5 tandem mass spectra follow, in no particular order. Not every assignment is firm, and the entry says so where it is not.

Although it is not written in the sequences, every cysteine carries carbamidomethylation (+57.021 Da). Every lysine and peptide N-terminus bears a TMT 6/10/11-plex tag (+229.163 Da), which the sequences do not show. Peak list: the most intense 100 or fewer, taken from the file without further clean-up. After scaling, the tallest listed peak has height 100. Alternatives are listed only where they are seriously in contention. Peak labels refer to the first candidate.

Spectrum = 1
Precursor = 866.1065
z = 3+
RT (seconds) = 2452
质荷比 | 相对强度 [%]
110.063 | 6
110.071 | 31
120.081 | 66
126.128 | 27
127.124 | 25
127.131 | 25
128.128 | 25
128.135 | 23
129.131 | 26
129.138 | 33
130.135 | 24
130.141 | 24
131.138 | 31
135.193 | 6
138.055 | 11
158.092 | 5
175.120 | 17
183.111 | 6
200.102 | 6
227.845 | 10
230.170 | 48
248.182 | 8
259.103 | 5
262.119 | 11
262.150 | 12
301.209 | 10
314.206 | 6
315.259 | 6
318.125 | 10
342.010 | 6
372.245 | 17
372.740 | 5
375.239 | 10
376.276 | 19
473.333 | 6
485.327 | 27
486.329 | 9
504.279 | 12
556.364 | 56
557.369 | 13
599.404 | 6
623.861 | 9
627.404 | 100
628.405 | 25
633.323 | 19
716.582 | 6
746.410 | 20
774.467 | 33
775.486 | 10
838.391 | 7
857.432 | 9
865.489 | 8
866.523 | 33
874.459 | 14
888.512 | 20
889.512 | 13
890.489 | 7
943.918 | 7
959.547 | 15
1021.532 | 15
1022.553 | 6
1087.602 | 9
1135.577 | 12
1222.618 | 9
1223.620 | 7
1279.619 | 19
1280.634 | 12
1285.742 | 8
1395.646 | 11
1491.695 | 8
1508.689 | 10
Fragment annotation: b5 627.40; imm F 120.08; b4 556.36; intact tag 230.17; b6 774.47; reporter ion 129.14; reporter ion 131.14; reporter ion 126.13; b3 485.33; reporter ion 129.13; reporter ion 127.12; reporter ion 127.13; reporter ion 128.13; b5 13C 628.41; reporter ion 130.14; reporter ion 130.14; reporter ion 128.14; b7 888.51; y6 746.41; y5 633.32; y11 1279.62; y1 175.12; b2 372.25; b8 959.55; y8 1021.53; y7 874.46; b7 13C 889.51; b4 13C 557.37; y4 504.28; y2 262.15; y9 1135.58; internal-FN 262.12; y3 375.24; y13 1508.69; b1 301.21; b9 1087.60; y10 1222.62; b3 13C 486.33; y7-NH3 857.43; y13-NH3 1491.70; y10 13C 1223.62; internal-AQ 200.10; internal-GSN 259.10; y1-NH3 158.09
Best hit: AALAAFNAQNN(deam)GSNFQLEEISR as its M+1 isotope
Confidence in the match: likely, 80%
Alternative assignments: AALAAFNAQN(deam)NGSNFQLEEISR as its M+1 isotope - unlikely, 5%

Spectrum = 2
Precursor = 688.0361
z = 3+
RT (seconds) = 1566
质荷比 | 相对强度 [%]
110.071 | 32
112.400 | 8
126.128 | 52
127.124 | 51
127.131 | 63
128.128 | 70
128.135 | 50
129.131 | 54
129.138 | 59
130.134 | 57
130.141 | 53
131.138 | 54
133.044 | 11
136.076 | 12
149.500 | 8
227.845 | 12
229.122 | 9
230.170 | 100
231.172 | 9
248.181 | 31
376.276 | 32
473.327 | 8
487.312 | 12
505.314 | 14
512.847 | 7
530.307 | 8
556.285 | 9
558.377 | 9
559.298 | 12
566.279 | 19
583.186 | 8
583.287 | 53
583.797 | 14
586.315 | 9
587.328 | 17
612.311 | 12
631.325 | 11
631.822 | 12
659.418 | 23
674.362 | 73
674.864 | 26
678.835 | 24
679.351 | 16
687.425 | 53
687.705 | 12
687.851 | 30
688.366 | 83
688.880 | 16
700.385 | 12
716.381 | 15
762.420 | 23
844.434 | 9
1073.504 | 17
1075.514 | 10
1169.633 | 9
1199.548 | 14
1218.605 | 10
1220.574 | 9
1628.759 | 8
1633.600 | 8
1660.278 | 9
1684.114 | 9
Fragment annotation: intact tag 230.17; reporter ion 128.13; reporter ion 127.13; reporter ion 129.14; reporter ion 130.13; reporter ion 129.13; reporter ion 131.14; reporter ion 130.14; reporter ion 126.13; reporter ion 127.12; reporter ion 128.14; y1 376.28; y5 762.42; b10 1073.50; b5 587.33; b6 716.38; y2 505.31; y2-H2O 487.31; b7 844.43; intact tag 13C 231.17; b4 530.31
Best hit: GSGVGEQDGGLIGAEEK as its M+1 isotope
Confidence in the match: confident, 99%
Alternative assignments: n/a
Mods: only the fixed ones
Chemical formula: C81[13C]8H147N21[15N]2O32
Calculated mass: 2060.0792 Da
Residues the ladder does not order: G1-V4, D8-G10, G13-E15

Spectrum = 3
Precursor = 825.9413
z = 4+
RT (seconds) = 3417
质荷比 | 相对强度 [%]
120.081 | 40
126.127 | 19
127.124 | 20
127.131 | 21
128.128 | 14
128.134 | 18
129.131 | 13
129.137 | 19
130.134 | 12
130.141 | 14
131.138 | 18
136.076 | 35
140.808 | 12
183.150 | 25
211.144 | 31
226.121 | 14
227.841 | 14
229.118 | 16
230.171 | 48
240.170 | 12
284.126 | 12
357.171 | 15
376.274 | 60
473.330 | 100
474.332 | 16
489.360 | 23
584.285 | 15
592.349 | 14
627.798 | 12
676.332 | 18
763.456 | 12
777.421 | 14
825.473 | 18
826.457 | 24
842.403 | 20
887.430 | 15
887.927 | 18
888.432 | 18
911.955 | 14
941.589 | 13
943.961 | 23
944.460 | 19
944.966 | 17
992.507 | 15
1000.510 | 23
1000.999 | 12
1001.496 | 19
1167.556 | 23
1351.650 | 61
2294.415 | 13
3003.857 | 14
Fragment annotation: y2 473.33; y1 376.27; intact tag 230.17; imm F 120.08; imm Y 136.08; b15++ 1000.51; b14++ 943.96; b8 1167.56; reporter ion 127.13; reporter ion 127.12; reporter ion 126.13; b14++ 13C 944.46; reporter ion 129.14; reporter ion 131.14; b13++ 13C 887.93; b13++ 13C2 888.43; reporter ion 128.13; b14++ 13C2 944.97; y2 13C 474.33; b13++ 887.43; reporter ion 128.13; reporter ion 130.14; reporter ion 129.13; reporter ion 130.13
Best hit: VVSM(ox)DENFHP(ox)LNELIPLVYIQDPK
Confidence in the match: unlikely, 30%
Alternative assignments: VVSM(ox)DENFH(ox)PLNELIPLVYIQDPK - unlikely, 10%; other - possible, 60%

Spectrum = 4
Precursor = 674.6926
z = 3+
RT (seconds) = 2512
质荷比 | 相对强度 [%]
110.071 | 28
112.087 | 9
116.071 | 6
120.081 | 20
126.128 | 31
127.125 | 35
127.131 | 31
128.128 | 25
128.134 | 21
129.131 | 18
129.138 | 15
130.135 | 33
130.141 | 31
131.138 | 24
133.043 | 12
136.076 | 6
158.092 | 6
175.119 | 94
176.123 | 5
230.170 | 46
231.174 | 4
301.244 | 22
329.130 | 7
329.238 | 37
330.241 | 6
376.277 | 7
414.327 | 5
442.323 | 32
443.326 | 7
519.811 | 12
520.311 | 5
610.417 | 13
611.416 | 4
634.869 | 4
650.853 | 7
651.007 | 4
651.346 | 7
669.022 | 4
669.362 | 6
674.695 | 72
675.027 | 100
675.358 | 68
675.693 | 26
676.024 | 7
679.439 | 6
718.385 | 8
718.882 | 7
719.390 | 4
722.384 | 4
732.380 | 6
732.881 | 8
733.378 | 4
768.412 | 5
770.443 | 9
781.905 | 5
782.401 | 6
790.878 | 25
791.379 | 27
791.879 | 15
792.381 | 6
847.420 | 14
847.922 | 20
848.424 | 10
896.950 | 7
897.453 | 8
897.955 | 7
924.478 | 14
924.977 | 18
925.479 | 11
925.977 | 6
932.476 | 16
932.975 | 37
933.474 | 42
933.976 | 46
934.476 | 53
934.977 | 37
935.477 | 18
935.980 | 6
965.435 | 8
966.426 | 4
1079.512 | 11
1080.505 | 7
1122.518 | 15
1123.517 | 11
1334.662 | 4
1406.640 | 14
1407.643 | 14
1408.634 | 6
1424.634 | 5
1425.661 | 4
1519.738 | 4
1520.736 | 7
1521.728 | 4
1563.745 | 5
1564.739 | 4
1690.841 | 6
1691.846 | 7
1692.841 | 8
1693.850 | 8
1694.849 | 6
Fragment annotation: no ion series assigned
Best hit: no confident match

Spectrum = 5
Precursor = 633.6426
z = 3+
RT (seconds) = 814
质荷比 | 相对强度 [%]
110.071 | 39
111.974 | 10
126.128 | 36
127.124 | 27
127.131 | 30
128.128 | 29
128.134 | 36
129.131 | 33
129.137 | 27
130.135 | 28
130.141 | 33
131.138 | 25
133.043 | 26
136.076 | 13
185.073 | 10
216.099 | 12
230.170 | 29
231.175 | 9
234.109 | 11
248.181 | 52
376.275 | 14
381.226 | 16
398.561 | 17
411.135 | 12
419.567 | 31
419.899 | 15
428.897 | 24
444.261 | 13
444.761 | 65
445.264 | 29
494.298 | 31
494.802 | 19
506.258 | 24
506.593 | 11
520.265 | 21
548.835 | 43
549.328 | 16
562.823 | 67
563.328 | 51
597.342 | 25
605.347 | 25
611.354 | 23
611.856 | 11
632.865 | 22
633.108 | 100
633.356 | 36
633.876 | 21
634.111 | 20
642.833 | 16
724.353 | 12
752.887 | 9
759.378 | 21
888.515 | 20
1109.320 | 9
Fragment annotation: b6++ 562.82; b4++ 444.76; b6++ 13C 563.33; imm H 110.07; reporter ion 126.13; reporter ion 128.13; reporter ion 130.14; reporter ion 129.13; b5++ 494.30; reporter ion 127.13; intact tag 230.17; b4++ 13C 445.26; reporter ion 128.13; reporter ion 130.14; reporter ion 127.12; reporter ion 129.14; imm C(cam) 133.04; reporter ion 131.14; b9-NH3++ 759.38; b4 888.52; b5++ 13C 494.80; b7++ 642.83; imm Y 136.08; y2-H2O 216.10; y2 234.11; intact tag 13C 231.18
Best hit: GKEDVHCYSMQS
Confidence in the match: likely, 75%
Alternative assignments: other - unlikely, 25%

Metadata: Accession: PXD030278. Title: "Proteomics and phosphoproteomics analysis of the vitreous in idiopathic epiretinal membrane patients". organism=Homo sapiens. Sample details: material: vitreous humor. Digest: trypsin. MS2 spectra: HCD, acquired on Orbitrap Exploris 480.